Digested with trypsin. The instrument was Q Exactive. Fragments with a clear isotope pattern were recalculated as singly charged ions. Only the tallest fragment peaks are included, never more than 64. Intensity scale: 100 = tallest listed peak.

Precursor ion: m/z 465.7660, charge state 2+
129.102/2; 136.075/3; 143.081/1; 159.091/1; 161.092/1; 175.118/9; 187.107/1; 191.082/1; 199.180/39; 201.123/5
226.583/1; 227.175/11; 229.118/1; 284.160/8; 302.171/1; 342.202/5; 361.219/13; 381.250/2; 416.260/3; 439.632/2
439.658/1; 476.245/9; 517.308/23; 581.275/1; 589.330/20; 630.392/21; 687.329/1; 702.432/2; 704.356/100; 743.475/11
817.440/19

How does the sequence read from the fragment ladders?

Precursor m/z 465.7660 at 2+ works out to 929.517 Da neutral mass.

From the C-terminus, the y series, with water plus one proton (19.018) as its origin:
y1 175.118: +156.100 = R
y3 361.219: +186.101 = a gap that could be S + V
y4 476.245: +115.026 = D
y5 589.330: +113.085 = L/I
y6 704.356: +115.026 = D
y7 817.440: +113.084 = L/I
Gap between the last y ion and the whole peptide (MH+): 113.08 = L/I

b ladder from the N-terminus, baseline proton = 1.007:
b2 227.175: +226.168 = maybe L/I + L/I
b3 342.202: +115.027 = D

Partial sequence: LLDLD<186.101>R. Any L could be I.

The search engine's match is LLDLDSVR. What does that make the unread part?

Gap 186.101 -> SV (186.100)
Calculated mass 929.518 Da; observed 929.517 Da.

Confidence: secure, 99%
Identified fragments: 175.12: y1, 187.11: int(SV), 199.18: a2, 201.12: int(LD-CO), 227.18: b2, 229.12: int(LD), 342.20: b3, 361.22: y3, 476.25: y4, 589.33: y5, 687.33: y6-NH3, 704.36: y6, 817.44: y7